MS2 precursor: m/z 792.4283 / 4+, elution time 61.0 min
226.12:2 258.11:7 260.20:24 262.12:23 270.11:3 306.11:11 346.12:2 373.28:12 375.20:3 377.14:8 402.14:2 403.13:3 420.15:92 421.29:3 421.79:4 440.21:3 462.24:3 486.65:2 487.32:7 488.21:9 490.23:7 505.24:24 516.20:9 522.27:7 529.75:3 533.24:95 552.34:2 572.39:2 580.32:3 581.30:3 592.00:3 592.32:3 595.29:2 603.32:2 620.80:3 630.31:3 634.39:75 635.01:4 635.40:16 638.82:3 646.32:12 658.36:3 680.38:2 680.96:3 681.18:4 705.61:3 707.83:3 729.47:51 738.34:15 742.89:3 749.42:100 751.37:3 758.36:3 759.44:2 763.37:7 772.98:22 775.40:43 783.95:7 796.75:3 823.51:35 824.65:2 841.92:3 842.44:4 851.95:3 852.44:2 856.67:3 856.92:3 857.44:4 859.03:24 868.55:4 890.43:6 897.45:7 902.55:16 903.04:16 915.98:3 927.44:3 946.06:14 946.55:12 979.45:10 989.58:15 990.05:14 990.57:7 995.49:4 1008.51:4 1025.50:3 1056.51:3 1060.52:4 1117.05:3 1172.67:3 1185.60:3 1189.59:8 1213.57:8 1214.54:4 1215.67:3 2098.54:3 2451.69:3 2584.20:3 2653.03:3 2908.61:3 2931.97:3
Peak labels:
  486.65 y13+++
  490.23 b10++
  522.27 int PTSHV
  529.75 b11-H2O++
  638.82 b13++
  729.47 y13++
  738.34 b7
  772.98 y14++
  823.51 y15++
  859.03 y16++
  902.55 y17++
  946.06 y18++
  979.45 b10
  989.58 y19++
  1189.59 b12
Candidate: DTPTSHVPSGPLSSSATSPVLLPALPRRTPK
Est. probability: 90%
Also possible: none found
Mass error: -9.6 ppm; Matched intensity: 22%; Bonds covered: 9 of 30; Protein match: Sal-like protein 1 (SALL1, Q9NSC2); Location: 1102-1132; Taxon: Homo sapiens; Neutral mass: 3165.684 Da; Order taken from the database: D1-V7, P8-G10, P11-L12, P19-K31

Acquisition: The biological source of the sample is Homo sapiens. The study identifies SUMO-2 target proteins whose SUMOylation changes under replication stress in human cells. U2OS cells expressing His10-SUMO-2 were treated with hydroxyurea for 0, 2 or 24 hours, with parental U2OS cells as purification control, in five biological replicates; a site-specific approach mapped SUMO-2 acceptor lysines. Protease for the digest: trypsin. Method used for fragmentation: HCD.